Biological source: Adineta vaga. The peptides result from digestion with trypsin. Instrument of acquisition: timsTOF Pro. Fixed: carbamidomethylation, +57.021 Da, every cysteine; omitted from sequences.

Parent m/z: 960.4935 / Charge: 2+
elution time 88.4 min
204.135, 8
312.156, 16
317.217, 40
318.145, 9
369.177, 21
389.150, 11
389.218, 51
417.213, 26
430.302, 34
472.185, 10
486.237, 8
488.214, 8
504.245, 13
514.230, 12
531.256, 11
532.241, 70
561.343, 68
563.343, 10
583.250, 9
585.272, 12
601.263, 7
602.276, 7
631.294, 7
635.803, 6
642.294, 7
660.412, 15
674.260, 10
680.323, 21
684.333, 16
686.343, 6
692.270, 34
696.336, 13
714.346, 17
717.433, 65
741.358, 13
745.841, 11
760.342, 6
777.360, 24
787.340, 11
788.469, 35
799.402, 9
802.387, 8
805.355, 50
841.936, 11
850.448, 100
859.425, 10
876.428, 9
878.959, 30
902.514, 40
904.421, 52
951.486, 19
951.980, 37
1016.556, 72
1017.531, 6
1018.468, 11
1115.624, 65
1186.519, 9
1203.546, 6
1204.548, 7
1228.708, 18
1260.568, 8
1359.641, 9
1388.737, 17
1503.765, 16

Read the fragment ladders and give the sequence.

The precursor's neutral mass is 1918.972 Da, given m/z 960.4935 and charge 2+.

The y ions, taken from the C-terminus, build up from water plus a proton (19.018):
y2 204.135: +185.117 = a gap that may be G + K (this step gives no order)
y3 317.217: +113.082 = L/I
y4 430.302: +113.085 = L/I
y5 561.343: +131.041 = M
y6 660.412: +99.069 = V
y7 717.433: +57.021 = G
y8 788.469: +71.036 = A
y9 902.514: +114.045 = N
y10 1016.556: +114.042 = N
y11 1115.624: +99.068 = V
y12 1228.708: +113.084 = L/I
y13 1388.737: +160.029 = C(+57.02)
y14 1503.765: +115.028 = D
MH+ - last y ion: 416.21 = an open gap

b ions read from the N-terminal end; the starting point is a proton (1.007):
b(n) 318.145: +317.138 = a gap that may be M + W (this step gives no order)
b(n) 417.213: +99.068 = V
b(n) 532.241: +115.028 = D
b(n) 692.270: +160.029 = C(+57.02)
b(n) 805.355: +113.085 = L/I
b(n) 904.421: +99.066 = V
b(n) 1018.468: +114.047 = N
b(n) 1203.546: +185.078 = a gap that may be A + N, or G + Q (this step gives no order)
b(n) 1260.568: +57.022 = G
b(n) 1359.641: +99.073 = V

These steps get as far as [317.138 Da]VDCLVNNAGVMLL[185.117 Da], leaving the gaps open. L = Leu or Ile.

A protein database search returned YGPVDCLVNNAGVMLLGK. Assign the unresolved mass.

YGP weighs 317.138, for the gap of 317.138.
GK weighs 185.116, for the gap of 185.117.
Total: 1918.964 Da calculated, 1918.972 Da from the precursor.

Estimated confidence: high
Fragment ions:
y2+ 204.135
y3+ 317.217
y4+ 430.302
y5+ 561.343
y6+ 660.412
y7+ 717.433
y8+ 788.469
y9+ 902.514
y10+ 1016.556
y11+ 1115.624
y12+ 1228.708
y13+ 1388.737
y14+ 1503.765
y16++ 850.448
y17++ 878.959
b3+ 318.145
b4+ 417.213
b5+ 532.241
b6+ 692.270
b7+ 805.355
b8+ 904.421
b9+ 1018.468
b11+ 1203.546
b12+ 1260.568
b13+ 1359.641
y16-NH3++ 841.936
b5-H2O+ 514.230
b6-H2O+ 674.260
b7-H2O+ 787.340
b11-NH3+ 1186.519
a4+ 389.218
a5+ 504.245
a7+ 777.360
a8+ 876.428
parent-H2O++ 951.486
parent-NH3++ 951.980
internal PVD 312.156
internal GPVD 369.177
internal DCL 389.150
internal PVDC 472.185
internal VDCL 488.214
internal PVDCL 585.272
b11+ M+1 1204.548